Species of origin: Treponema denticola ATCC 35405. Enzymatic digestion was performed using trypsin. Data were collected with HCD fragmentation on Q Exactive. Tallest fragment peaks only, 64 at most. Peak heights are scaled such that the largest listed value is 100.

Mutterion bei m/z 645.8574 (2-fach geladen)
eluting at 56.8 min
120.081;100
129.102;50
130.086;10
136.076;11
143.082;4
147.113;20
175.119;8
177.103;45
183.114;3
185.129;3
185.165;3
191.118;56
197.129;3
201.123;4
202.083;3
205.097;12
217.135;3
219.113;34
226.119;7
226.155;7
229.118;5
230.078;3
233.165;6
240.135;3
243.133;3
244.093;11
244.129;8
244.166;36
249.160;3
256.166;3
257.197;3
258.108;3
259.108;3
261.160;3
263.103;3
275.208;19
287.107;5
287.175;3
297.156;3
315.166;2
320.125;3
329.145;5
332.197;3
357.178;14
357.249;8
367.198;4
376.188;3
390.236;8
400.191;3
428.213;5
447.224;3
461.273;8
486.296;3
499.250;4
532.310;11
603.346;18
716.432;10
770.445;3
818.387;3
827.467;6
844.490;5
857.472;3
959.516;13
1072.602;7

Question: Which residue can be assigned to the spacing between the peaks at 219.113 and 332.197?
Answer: The observed gap, 113.084, agrees with the residue mass of leucine or isoleucine (L/I), 113.084.

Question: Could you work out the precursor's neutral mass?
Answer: Taking the proton mass 1.00728 off the m/z and then multiplying by 2 gives 1289.700 Da.

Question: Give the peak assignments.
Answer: 147.113 [y1 +K]; 275.208 [y2 +K]; 390.236 [y3 +D]; 461.273 [y4 +A]; 532.310 [y5 +A]; 603.346 [y6 +A]; 716.432 [y7 +L]; 844.490 [y8 +Q]; 959.516 [y9 +D]; 1072.602 [y10 +L]; 219.113 [b2 +AF]; 332.197 [b3 +L]; 447.224 [b4 +D]; 129.102 [y1-H2O]; 130.086 [y1-NH3]; 257.197 [y2-H2O]; 827.467 [y8-NH3]; 191.118 [a2]; 143.082 [int AA]; 185.129 [int LA]; 201.123 [int LD-CO]; 229.118 [int LD]; 233.165 [int FL-CO]; 244.093 [int DQ]; 244.129 [int DK]; 256.166 [int LAA]; 258.108 [int AAD]; 261.160 [int FL]; 315.166 [int ADK]; 329.145 [int AAAD]; 357.178 [int LDQ]; 376.188 [int FLD]; 428.213 [int DQLA]; 120.081 [immonium F]

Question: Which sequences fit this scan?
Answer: AFLDQLAAADKK - near certain, 99%
Further peaks fit a co-eluting peptide: GFDNSGNLELPK, 2+, precursor 645.82. Ions: 205.097 [b2]; 244.166 [y2]; 320.125 [b3]; 357.249 [y3]; 486.296 [y4]; 770.445 [y7]; 857.472 [y8]